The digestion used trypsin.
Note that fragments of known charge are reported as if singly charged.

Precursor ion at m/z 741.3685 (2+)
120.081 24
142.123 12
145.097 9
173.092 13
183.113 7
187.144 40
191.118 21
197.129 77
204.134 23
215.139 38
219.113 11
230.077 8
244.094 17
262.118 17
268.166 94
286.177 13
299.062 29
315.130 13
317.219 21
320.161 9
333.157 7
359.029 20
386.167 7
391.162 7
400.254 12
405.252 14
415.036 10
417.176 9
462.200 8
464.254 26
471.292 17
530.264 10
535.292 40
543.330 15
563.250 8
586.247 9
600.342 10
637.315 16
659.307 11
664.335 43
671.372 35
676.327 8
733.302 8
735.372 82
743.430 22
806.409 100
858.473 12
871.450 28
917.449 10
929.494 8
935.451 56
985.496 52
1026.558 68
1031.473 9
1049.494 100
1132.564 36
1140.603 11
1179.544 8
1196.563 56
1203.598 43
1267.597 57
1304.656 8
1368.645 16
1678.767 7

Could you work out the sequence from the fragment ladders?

Neutral precursor mass: 1480.722 Da, from m/z 741.3685 at charge 2+.

Starting from water plus a proton (19.018), the y series reads from the C-terminus:
y2 204.134: +185.116 = a mass that would fit G + K
y3 317.219: +113.085 = L/I
y4 464.254: +147.035 = M(+15.99)
y5 535.292: +71.038 = A
y6 664.335: +129.043 = E
y7 735.372: +71.037 = A
y8 806.409: +71.037 = A
y9 935.451: +129.042 = E
y10 1049.494: +114.043 = N
y11 1196.563: +147.069 = F
y12 1267.597: +71.034 = A
y13 1368.645: +101.048 = T
Subtracting the last y ion from MH+: 113.08 = L/I

Here is the b series, read from the N-terminus and starting from a proton (1.007):
b2 215.139: +214.132 = a mass that would fit L/I + T
b3 286.177: +71.038 = A
b 676.327: +390.150 = a gap that this step does not resolve

What the steps support is LTAFNEAAEAM[+15.9949]L<185.116>; they leave the rest open. L stands for leucine or isoleucine, which have the same mass.

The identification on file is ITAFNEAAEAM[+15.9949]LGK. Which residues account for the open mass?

185.116 Da is GK, whose residues add up to 185.116.
The whole peptide comes to 1480.723 Da, against 1480.722 measured.

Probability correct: 0.99
Assigned peaks:
204.134	y2
317.219	y3
464.254	y4
535.292	y5
664.335	y6
735.372	y7
806.409	y8
935.451	y9
1049.494	y10
1196.563	y11
1267.597	y12
1368.645	y13
215.139	b2
286.177	b3
676.327	b6
400.254	y4-CH4SO
471.292	y5-CH4SO
671.372	y7-CH4SO
871.450	y9-CH4SO
917.449	y9-H2O
985.496	y10-CH4SO
1132.564	y11-CH4SO
1179.544	y11-NH3
1203.598	y12-CH4SO
1304.656	y13-CH4SO
197.129	b2-H2O
268.166	b3-H2O
530.264	b5-NH3
659.307	b6-NH3
187.144	a2
145.097	internal-TA-CO
173.092	internal-TA
191.118	internal-AF-CO
219.113	internal-AF
244.094	internal-NE
262.118	internal-FN
315.130	internal-NEA
320.161	internal-TAF
333.157	internal-AFN
386.167	internal-NEAA
391.162	internal-FNE
462.200	internal-AFNE
120.081	imm F